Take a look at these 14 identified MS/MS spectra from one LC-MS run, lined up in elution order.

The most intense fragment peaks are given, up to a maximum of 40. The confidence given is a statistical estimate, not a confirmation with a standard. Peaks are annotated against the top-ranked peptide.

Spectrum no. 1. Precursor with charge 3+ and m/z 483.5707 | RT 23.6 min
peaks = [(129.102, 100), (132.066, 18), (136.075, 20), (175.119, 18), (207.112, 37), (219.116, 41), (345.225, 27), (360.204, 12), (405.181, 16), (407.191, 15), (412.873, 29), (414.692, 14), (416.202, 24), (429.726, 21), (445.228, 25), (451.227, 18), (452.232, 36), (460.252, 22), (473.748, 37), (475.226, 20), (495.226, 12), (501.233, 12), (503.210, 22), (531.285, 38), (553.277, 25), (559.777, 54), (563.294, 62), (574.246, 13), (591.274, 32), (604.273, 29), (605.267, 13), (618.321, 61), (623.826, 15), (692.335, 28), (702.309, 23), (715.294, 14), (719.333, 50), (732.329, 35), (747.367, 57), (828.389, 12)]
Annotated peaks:
y1: 175.119
y3: 345.225
b8-H2O^2: 407.191
b8^2: 416.202
y8-NH3^2: 429.726
y13^3: 445.228
y4: 460.252
y9^2: 473.748
b10^2: 495.226
b5: 503.210
y5: 531.285
y11^2: 559.777
b6: 574.246
y6: 618.321
y12^2: 623.826
y7: 747.367
Top hit: DSKGDAKESADVAR (99%)
Mods: none; Monoisotopic mass: 1447.6903 Da; Measured neutral mass: 1447.690 Da

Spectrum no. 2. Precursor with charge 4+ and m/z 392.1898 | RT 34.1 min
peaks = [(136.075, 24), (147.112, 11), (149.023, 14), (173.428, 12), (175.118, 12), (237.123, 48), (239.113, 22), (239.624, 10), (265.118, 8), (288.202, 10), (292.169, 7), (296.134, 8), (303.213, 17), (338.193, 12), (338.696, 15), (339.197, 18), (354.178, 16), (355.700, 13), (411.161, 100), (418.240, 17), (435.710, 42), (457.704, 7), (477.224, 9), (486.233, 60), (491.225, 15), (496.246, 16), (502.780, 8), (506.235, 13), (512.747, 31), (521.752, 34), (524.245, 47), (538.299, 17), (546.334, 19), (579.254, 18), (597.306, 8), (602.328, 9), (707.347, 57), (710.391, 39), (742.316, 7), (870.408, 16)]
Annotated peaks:
Y immonium: 136.075
y1: 147.112
internal TY-CO: 237.123
b2: 239.113
internal TY: 265.118
b3: 296.134
y2: 303.213
y5^2: 354.178
b4: 411.161
y3: 418.240
y6^2: 435.710
y7-H2O^2: 477.224
y7^2: 486.233
a5: 496.246
b5-H2O: 506.235
y8-H2O^2: 512.747
y8^2: 521.752
b5: 524.245
y4: 546.334
y5: 707.347
y6: 870.408
Top hit: HTGDLATYC[+58.0055]KDRK (90%)
Measured neutral mass: 1564.730 Da

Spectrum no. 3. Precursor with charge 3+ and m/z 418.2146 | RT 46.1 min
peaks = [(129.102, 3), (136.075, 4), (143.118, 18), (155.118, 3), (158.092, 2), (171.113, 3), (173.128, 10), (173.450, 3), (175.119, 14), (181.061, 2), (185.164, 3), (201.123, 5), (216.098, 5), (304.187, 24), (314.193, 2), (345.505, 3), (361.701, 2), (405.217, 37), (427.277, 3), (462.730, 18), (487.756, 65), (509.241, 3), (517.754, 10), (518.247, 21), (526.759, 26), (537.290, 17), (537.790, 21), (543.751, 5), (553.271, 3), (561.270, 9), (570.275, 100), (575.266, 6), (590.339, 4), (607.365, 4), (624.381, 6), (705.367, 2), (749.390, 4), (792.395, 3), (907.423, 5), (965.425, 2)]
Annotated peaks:
Y immonium: 136.075
y1-NH3: 158.092
a2: 173.128
y1: 175.119
b2: 201.123
internal SQ: 216.098
y4^2: 304.187
y2-NH3: 314.193
y5^2: 361.701
y6^2: 405.217
y3-NH3: 427.277
y7^2: 462.730
y8-H2O^2: 517.754
y8-NH3^2: 518.247
y8^2: 526.759
y9-H2O^2: 561.270
y9^2: 570.275
y4-NH3: 590.339
y4: 607.365
y5-NH3: 705.367
y6-NH3: 792.395
y7-NH3: 907.423
Top hit: LSQDSDYIRR (99%)
Mods: none; Monoisotopic mass: 1251.6208 Da; Measured neutral mass: 1251.622 Da

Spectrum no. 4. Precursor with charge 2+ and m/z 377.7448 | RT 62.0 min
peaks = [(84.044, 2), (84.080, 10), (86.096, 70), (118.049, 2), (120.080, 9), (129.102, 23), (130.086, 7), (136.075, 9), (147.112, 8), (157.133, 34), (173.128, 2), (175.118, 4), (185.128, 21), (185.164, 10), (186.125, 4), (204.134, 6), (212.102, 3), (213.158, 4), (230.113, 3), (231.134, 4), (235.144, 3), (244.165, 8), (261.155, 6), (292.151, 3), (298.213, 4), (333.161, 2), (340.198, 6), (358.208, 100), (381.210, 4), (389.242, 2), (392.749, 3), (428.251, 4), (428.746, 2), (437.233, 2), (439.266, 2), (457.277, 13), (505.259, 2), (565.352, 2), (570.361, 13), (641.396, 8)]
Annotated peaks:
K-NH3 immonium: 84.080
L/I immonium: 86.096
y1-H2O: 129.102
y1-NH3: 130.086
y1: 147.112
a2: 157.133
b2: 185.128
internal IV-CO: 185.164
y2-H2O: 186.125
y2: 204.134
internal PGG: 212.102
internal IV: 213.158
y3: 261.155
b3: 298.213
y4-H2O: 340.198
y4: 358.208
y5: 457.277
y6: 570.361
y7: 641.396
Top hit: LAIVPGGK (99%)
Mods: none; Monoisotopic mass: 753.4749 Da; Measured neutral mass: 753.475 Da

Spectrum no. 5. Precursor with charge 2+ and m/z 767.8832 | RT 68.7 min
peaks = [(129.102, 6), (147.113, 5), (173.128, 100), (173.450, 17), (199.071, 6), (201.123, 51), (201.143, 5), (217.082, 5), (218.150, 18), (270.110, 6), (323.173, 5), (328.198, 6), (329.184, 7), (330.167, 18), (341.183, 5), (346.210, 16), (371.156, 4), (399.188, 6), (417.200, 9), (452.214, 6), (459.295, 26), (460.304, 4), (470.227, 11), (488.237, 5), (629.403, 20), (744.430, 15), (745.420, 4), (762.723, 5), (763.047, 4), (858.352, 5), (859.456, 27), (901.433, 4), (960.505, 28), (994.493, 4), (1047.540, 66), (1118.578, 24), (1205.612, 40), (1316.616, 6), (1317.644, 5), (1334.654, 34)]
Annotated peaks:
y1-H2O: 129.102
y1: 147.113
a2: 173.128
internal ES-H2O: 199.071
b2: 201.123
internal ES: 217.082
y2: 218.150
y3-H2O: 328.198
y3-NH3: 329.184
b3: 330.167
y3: 346.210
b4-H2O: 399.188
b4: 417.200
y4: 459.295
b5-H2O: 470.227
b5: 488.237
y6: 629.403
y7: 744.430
y8: 859.456
y9: 960.505
y10: 1047.540
y11: 1118.578
y12: 1205.612
y13: 1334.654
Top hit: TVESASTDDGILQAK (99%)
Mods: none; Monoisotopic mass: 1533.7522 Da; Measured neutral mass: 1533.752 Da

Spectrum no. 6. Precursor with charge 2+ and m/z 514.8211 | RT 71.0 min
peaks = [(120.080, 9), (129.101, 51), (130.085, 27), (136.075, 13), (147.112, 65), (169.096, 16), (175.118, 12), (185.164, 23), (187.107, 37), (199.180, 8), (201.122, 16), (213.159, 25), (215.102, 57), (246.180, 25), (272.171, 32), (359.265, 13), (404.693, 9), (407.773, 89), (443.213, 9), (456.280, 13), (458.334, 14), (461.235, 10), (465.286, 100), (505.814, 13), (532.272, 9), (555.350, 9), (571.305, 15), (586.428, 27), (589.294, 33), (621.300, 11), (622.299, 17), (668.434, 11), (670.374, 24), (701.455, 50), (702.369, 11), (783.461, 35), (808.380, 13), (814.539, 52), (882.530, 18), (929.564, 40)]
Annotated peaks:
y1-H2O: 129.101
y1-NH3: 130.085
y1: 147.112
internal VI-CO: 185.164
a2: 187.107
internal VI: 213.159
b2: 215.102
y2: 246.180
y3: 359.265
y7^2: 407.773
b4: 443.213
y8-H2O^2: 456.280
y4: 458.334
y8^2: 465.286
p-H2O^2: 505.814
b5: 571.305
y5: 586.428
b6: 670.374
y6: 701.455
b7: 783.461
y7: 814.539
b8: 882.530
y8: 929.564
Top hit: VDLDKVIVK (99%)
Mods: none; Monoisotopic mass: 1027.6277 Da; Measured neutral mass: 1027.628 Da

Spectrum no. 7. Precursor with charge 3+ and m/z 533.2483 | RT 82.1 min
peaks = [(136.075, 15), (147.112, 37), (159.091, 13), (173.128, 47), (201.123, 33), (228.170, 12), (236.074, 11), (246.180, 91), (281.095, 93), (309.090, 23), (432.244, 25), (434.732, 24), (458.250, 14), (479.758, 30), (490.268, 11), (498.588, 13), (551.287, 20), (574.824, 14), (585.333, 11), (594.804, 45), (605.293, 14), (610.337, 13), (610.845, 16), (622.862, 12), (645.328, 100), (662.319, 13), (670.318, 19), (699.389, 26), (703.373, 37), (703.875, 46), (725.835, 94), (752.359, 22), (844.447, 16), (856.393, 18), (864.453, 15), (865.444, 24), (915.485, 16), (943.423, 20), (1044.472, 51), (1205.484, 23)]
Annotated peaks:
y1: 147.112
W immonium: 159.091
y2-H2O: 228.170
y2: 246.180
a2: 281.095
b2: 309.090
y8^2: 458.250
y9^2: 551.287
y10^2: 594.804
y11^2: 645.328
y12^2: 725.835
y7: 844.447
y8: 915.485
Top hit: FC[+58.0055]TSWATRPEDVK (90%)
Measured neutral mass: 1596.723 Da

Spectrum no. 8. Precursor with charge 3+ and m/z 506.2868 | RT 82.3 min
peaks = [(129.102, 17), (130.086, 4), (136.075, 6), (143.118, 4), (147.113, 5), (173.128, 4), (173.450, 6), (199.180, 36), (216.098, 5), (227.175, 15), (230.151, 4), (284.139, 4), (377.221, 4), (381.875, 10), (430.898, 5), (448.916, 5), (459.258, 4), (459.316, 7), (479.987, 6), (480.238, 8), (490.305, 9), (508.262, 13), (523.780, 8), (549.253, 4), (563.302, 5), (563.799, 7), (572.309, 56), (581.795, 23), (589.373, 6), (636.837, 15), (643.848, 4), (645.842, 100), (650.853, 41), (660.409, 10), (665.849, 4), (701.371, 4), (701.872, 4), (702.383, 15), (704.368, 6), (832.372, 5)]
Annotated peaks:
y1-H2O: 129.102
y1-NH3: 130.086
y1: 147.113
a2: 199.180
b2: 227.175
y9^3: 381.875
y10^3: 430.898
y7^2: 459.258
y3: 459.316
y8^2: 523.780
y9-H2O^2: 563.302
y9-NH3^2: 563.799
y9^2: 572.309
y10-H2O^2: 636.837
y10^2: 645.842
y11^2: 702.383
Top hit: LIFPELTEDRRK (99%)
Mods: none; Monoisotopic mass: 1515.8409 Da; Measured neutral mass: 1515.839 Da

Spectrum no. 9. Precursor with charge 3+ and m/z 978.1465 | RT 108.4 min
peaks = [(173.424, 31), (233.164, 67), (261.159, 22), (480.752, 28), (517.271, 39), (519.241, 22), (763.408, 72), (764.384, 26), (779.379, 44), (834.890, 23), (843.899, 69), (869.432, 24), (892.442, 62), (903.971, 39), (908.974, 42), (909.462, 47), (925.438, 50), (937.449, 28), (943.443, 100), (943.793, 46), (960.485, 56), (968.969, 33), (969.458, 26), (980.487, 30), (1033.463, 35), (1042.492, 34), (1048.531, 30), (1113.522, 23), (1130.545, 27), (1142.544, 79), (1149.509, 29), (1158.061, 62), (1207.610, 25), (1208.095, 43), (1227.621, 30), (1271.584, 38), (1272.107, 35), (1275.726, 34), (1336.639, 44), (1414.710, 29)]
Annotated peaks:
a2: 233.164
b2: 261.159
y9-NH3^2: 517.271
b4: 519.241
y16^2: 908.974
y8: 937.449
y20^2: 1158.061
y21^2: 1207.610
y22^2: 1272.107
y23^2: 1336.639
Top hit: FIEEVGYYDPTREPSVIKFDEEAAK (90%)
Mods: none; Monoisotopic mass: 2931.4178 Da; Measured neutral mass: 2931.418 Da

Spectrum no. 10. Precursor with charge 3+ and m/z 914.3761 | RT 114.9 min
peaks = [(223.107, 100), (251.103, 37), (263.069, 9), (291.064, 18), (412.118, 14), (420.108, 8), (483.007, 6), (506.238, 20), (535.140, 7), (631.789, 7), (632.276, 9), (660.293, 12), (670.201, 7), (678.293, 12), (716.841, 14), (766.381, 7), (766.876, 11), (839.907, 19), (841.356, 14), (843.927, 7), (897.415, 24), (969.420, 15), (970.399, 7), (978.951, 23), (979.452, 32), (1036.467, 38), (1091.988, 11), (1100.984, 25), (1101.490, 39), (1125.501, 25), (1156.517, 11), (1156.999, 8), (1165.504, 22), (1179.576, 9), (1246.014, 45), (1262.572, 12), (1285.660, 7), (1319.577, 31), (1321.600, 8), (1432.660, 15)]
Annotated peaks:
a2: 223.107
b2: 251.103
internal C[+58.0055]E-CO: 263.069
internal C[+58.0055]E: 291.064
b3: 412.118
internal C[+58.0055]EE: 420.108
y4: 506.238
y11^2: 631.789
y12^2: 660.293
b5: 670.201
y6: 678.293
y13^2: 716.841
y14^2: 766.381
y15^2: 839.907
y7: 841.356
y16^2: 897.415
y8: 969.420
y17^2: 978.951
y17^2+i: 979.452
y18^2: 1036.467
y19-H2O^2: 1091.988
y19^2: 1100.984
y19^2+i: 1101.490
y10: 1125.501
y20-H2O^2: 1156.517
y20-NH3^2: 1156.999
y20^2: 1165.504
y21^2: 1246.014
y11: 1262.572
y12: 1319.577
y13: 1432.660
Top hit: SYC[+58.0055]EEDYDFVIGHGVQYGDAC[+58.0055]VR (90%)
Measured neutral mass: 2740.106 Da

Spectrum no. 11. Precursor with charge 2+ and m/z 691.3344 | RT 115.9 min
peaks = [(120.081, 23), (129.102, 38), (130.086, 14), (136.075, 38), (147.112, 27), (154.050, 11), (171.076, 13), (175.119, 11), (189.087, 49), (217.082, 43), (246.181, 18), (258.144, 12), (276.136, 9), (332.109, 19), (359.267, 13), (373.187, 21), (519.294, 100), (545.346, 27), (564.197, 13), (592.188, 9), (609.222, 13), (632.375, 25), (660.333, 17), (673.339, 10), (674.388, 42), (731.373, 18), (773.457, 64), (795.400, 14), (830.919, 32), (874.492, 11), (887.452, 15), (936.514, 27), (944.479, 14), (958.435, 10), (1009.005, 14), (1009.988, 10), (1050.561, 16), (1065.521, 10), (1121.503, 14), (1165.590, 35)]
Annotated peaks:
y1-H2O: 129.102
y1-NH3: 130.086
Y immonium: 136.075
y1: 147.112
a2: 189.087
b2: 217.082
y2: 246.181
b3: 332.109
y3: 359.267
y4: 545.346
b5-NH3: 592.188
b5: 609.222
y5: 674.388
y6: 773.457
y7: 936.514
y8: 1050.561
y9: 1165.590
Top hit: SEDNYVEWLVK (99%)
Mods: none; Monoisotopic mass: 1380.6561 Da; Measured neutral mass: 1380.654 Da

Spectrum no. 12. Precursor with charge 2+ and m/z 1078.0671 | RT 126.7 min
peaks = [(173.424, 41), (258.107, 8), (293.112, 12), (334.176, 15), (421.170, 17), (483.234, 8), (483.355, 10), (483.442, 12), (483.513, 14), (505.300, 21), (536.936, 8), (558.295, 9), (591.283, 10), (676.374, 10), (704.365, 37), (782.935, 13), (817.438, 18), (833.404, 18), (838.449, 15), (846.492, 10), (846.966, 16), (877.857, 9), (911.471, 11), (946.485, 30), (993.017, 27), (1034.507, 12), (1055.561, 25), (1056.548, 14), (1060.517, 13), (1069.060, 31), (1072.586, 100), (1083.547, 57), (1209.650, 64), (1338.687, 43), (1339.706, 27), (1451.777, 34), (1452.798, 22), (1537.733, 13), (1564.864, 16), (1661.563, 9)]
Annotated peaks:
internal EQ: 258.107
internal YE: 293.112
b3: 334.176
internal YEQ: 421.170
y5: 505.300
b5: 591.283
b6: 704.365
y14^2: 782.935
b7: 817.438
y15-NH3^2: 838.449
y8: 846.492
y15^2: 846.966
y16^2: 911.471
b8: 946.485
y17^2: 993.017
y10-NH3: 1055.561
p-H2O^2: 1069.060
y10: 1072.586
b9: 1083.547
y11: 1209.650
y12: 1338.687
y13: 1451.777
b13: 1537.733
y14: 1564.864
Top hit: GIYEQLLEHPEEVITGTVK (99%)
Mods: none; Monoisotopic mass: 2154.1208 Da; Measured neutral mass: 2154.120 Da

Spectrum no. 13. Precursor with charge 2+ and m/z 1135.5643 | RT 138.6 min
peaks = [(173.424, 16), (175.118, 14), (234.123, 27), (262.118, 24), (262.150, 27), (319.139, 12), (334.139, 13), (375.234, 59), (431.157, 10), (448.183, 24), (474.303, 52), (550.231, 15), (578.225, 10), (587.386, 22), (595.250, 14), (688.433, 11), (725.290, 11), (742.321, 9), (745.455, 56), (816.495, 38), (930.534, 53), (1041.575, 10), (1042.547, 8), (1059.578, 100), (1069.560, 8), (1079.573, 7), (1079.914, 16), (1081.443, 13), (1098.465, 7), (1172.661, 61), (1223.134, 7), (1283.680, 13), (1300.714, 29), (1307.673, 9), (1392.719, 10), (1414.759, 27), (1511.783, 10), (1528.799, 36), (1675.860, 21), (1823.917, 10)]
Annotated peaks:
y1: 175.118
a2: 234.123
b2: 262.118
y2: 262.150
b3: 319.139
internal FGE: 334.139
y3: 375.234
b4-NH3: 431.157
b4: 448.183
y4: 474.303
b5-NH3: 578.225
y5: 587.386
b5: 595.250
y6: 688.433
b6-NH3: 725.290
b6: 742.321
y7: 745.455
y8: 816.495
y9: 930.534
y10-H2O: 1041.575
y10-NH3: 1042.547
y10: 1059.578
b9-NH3: 1081.443
b9: 1098.465
y11: 1172.661
y12: 1300.714
y13: 1414.759
y14-NH3: 1511.783
y14: 1528.799
y15: 1675.860
Top hit: NFGEFFNNQIENAGTIVLSR (99%)
Mods: none; Monoisotopic mass: 2269.1127 Da; Measured neutral mass: 2269.114 Da

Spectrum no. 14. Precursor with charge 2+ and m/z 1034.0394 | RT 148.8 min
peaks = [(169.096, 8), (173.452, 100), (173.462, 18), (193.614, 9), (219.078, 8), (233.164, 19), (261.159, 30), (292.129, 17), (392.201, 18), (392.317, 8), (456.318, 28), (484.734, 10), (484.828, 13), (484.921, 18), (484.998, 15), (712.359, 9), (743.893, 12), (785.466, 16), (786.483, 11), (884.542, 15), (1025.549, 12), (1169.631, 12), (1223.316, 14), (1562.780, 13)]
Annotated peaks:
a2: 233.164
b2: 261.159
b3: 392.201
y4: 456.318
y7: 785.466
y8: 884.542
y14: 1562.780
Top hit: FLMLDDGDYLVTVEPLVK (90%)
Mods: none; Monoisotopic mass: 2066.0646 Da; Measured neutral mass: 2066.064 Da

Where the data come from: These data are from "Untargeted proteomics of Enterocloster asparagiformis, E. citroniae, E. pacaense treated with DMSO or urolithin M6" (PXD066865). Study of urolithin metabolism by gut Enterocloster species. Cultures of E. asparagiformis, E. citroniae and E. pacaense were treated with urolithin M6 or DMSO vehicle, and untargeted proteomics was used to find proteins induced by the urolithin, leading to a 10-hydroxy urolithin dehydroxylase operon (uxd). Experimental condition: material: cell lysate; treatment: vehicle (DMSO); time: 4 h. Digestion: trypsin. These spectra were measured on Orbitrap Fusion.